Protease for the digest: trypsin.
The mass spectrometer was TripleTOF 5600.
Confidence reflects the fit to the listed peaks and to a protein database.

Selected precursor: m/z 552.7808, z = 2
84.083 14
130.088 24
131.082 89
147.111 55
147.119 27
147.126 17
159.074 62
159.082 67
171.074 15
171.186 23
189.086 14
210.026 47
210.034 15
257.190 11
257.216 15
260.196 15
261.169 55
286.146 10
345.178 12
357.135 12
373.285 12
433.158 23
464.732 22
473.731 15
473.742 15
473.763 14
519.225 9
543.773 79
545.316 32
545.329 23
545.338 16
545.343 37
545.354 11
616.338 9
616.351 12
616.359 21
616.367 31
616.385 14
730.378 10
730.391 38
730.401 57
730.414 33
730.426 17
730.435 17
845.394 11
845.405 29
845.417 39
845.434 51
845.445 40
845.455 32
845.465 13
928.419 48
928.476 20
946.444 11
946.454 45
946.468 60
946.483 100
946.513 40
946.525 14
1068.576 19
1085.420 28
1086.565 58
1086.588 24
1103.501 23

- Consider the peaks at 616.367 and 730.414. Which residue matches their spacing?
  Between the peaks lies a gap of 114.047, matching asparagine (N), for which the residue mass is 114.043.

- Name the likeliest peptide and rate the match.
  1. SATDNAGDLIK - 0.99

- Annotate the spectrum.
    946.483 y9
  131.082 a2
  543.773 prec-H2O²⁺
  159.074 b2
  147.111 y1
  845.434 y8
  730.414 y7
  616.367 y6
  130.088 y1-NH3
  545.329 y5
  464.732 y9-H2O²⁺
  928.476 y9-H2O
  473.742 y9²⁺
  260.196 y2
  357.135 b4-H2O
  373.285 y3

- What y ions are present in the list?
  y1, y2, y3, y5, y6, y7, y8 and y9.

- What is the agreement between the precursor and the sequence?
  The m/z should be 552.7802 in theory, so the error is +1.1 ppm.

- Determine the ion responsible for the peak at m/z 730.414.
  m/z 730.414 is labelled y7, which refers to the last 7 residues (NAGDLIK), charge 1+.

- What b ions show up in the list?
  b2.